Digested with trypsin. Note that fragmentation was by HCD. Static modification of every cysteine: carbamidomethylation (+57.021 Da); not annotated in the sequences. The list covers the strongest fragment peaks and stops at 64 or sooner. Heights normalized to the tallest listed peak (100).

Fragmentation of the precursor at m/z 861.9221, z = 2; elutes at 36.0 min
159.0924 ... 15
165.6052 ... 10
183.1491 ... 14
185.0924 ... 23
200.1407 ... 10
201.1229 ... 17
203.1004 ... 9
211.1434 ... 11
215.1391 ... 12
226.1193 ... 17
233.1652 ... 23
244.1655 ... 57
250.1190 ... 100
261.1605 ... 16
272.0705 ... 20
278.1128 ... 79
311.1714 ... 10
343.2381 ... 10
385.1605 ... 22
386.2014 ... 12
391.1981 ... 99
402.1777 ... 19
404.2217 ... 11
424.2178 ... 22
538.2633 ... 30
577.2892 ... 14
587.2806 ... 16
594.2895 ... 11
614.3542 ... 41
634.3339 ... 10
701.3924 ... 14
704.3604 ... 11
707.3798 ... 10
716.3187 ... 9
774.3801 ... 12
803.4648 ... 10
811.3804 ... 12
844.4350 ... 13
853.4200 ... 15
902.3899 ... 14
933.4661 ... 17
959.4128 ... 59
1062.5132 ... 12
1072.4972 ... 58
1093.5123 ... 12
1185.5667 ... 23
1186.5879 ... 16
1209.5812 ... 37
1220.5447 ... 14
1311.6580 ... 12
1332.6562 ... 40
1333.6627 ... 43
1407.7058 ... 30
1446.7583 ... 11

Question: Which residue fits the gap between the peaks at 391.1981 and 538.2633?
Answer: That is a gap of 147.0652, so it matches phenylalanine (F) (residue mass 147.0684).

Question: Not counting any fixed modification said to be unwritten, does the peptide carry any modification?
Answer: No, there is none to report.

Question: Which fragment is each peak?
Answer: 424.2178 y3 +NYK; 587.2806 y4 +Y; 716.3187 y5 +E; 902.3899 y7 +GE; 959.4128 y8 +G; 1072.4972 y9 +I; 1185.5667 y10 +I; 1332.6562 y11 +F; 278.1128 b2 +NY; 391.1981 b3 +I; 538.2633 b4 +F; 634.3339 b5-NH3; 250.1190 a2; 853.4200 p-NH3^2; 233.1652 internal-IF-CO; 261.1605 internal-IF; 1333.6627 y11 M+1

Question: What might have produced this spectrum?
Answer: NYIFIIGGEEYNYK
Conf.: very strong